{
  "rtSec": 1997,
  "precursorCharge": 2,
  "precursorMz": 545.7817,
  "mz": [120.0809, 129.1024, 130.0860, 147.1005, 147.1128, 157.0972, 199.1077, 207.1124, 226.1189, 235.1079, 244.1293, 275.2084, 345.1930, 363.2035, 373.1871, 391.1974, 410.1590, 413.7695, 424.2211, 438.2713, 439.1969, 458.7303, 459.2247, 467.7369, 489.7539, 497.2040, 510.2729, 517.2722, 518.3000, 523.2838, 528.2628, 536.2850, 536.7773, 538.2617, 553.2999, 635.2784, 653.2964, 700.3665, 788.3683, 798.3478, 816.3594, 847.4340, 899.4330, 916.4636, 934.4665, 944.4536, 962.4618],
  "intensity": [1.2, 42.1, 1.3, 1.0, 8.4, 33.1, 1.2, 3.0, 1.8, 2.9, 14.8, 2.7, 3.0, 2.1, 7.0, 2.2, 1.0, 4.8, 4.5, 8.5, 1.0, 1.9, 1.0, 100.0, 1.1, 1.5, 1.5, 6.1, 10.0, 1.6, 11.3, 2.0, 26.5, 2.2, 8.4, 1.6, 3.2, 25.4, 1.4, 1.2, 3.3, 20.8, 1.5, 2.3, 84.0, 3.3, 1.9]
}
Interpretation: GVSFFDYKK
Reliability: 99%
Molecular formula: C53H75N11O14
Calculated mass: 1089.5495 Da
Precursor error: -0.6 ppm
Intensity explained: 91%
Bonds covered: 8 of 8
Neutral mass: 1089.549 Da
Matched peaks: 120.0809: imm F; 129.1024: a2+; 130.0860: y1-NH3+; 147.1128: y1+; 157.0972: b2+; 207.1124: internal SF-CO; 226.1189: b3-H2O+; 235.1079: internal SF; 244.1293: b3+; 275.2084: y2+; 363.2035: a4+; 373.1871: b4-H2O+; 391.1974: b4+; 424.2211: y6++; 438.2713: y3+; 458.7303: y7-H2O++; 459.2247: y7-NH3++; 467.7369: y7++; 497.2040: internal SFFD; 510.2729: a5+; 517.2722: y8++; 536.7773: precursor-H2O++; 538.2617: b5+; 553.2999: y4+; 635.2784: b6-H2O+; 653.2964: b6+; 700.3665: y5+; 798.3478: b7-H2O+; 816.3594: b7+; 847.4340: y6+; 916.4636: y7-H2O+; 934.4665: y7+; 944.4536: b8+

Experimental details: Fragmentation used: HCD. Material: synthetic peptides.